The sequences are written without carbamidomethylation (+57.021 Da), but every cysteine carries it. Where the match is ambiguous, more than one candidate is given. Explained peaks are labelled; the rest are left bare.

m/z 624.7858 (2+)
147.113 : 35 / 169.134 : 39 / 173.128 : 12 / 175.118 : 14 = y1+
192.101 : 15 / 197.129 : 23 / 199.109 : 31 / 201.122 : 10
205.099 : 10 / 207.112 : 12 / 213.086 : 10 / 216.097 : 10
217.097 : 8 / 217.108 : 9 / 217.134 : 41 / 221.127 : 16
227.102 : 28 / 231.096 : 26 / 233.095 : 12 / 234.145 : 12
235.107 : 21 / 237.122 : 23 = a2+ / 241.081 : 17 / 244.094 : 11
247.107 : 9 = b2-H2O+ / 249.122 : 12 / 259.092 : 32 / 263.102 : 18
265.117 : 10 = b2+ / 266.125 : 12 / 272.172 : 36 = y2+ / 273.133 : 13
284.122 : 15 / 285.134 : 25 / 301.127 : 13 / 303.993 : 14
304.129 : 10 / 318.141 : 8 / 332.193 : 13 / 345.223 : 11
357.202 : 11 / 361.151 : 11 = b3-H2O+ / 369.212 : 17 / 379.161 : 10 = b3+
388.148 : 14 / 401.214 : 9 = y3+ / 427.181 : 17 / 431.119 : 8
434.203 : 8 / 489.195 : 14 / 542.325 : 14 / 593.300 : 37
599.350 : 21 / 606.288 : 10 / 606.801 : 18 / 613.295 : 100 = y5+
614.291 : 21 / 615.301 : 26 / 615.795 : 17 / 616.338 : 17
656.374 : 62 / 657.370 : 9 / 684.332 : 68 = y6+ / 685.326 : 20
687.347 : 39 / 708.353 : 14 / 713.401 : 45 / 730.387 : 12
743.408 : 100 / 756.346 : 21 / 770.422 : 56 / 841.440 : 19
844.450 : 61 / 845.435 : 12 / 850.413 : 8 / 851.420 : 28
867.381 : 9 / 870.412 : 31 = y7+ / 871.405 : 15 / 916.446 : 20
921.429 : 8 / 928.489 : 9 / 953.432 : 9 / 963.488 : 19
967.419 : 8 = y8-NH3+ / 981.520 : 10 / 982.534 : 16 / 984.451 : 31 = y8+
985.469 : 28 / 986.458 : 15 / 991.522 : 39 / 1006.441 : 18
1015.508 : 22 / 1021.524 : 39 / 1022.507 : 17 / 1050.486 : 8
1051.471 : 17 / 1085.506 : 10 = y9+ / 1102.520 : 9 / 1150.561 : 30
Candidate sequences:
  YTNWAPDEPR - high, 99%
Modifications: none; Precursor error: -0.0 ppm; Explained intensity: 18%; Bonds covered: 8 of 9; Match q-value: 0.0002; Source protein: Mannose receptor C-type 1 (MRC1, A0ABI0P281); Protein positions: 1175-1184; Taxon: Bos taurus; Measured neutral mass: 1247.557 Da; Order taken from the database: P6-D7
Further peaks fit a co-eluting peptide: EEFTSGGPLGQK (2+, m/z 625.31): y1+ at 147.113, b2+ at 259.092, y3+ at 332.193, y6+ at 599.350, y7+ at 656.374, y8+ at 743.408, y9+ at 844.450, y10+ at 991.522

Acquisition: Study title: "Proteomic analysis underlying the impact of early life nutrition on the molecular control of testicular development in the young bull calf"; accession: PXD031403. Sample species: Bos taurus. Experimental condition: material: testes parenchyma. enzyme=trypsin. Which instrument and fragmentation? Q Exactive and HCD.